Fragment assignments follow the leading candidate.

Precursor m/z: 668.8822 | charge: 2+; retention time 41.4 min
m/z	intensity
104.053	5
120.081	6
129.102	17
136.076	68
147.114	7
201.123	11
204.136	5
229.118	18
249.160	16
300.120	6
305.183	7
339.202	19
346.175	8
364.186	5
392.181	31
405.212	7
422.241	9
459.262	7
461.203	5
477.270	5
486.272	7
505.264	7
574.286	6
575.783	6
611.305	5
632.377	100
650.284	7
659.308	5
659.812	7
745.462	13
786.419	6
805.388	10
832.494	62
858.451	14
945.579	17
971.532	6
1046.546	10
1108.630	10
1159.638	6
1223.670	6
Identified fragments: 147.114 y1, 422.241 y3, 632.377 y5, 745.462 y6, 832.494 y7, 945.579 y8, 1108.630 y9, 1223.670 y10, 229.118 b2, 392.181 b3, 505.264 b4, 129.102 y1-H2O, 405.212 y3-NH3, 574.286 b5-H2O, 201.123 a2, 364.186 a3, 477.270 a4, 339.202 int. PIQ, 486.272 int. PIQF, 120.081 imm. F, 136.076 imm. Y
Leading candidate: LDYISIPIQFK, probability 0.99
PTMs: none
Elemental formula: C65H101N13O17
Theoretical neutral mass: 1335.7438 Da
Explained intensity: 75%
Bond coverage: 8 of 10
Residues the ladder does not order: P7-I8, Q9-F10

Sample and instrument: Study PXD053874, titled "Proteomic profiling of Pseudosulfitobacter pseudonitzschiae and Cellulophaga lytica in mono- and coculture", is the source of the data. Organisms in this study: Cellulophaga lytica and Pseudosulfitobacter pseudonitzschiae. Sample conditions: material: cells from agar colonies; medium: RMAR agar (1.2% agar). The digestion used trypsin. Mass spectrometer: Orbitrap Exploris 480. Fragmentation method: HCD.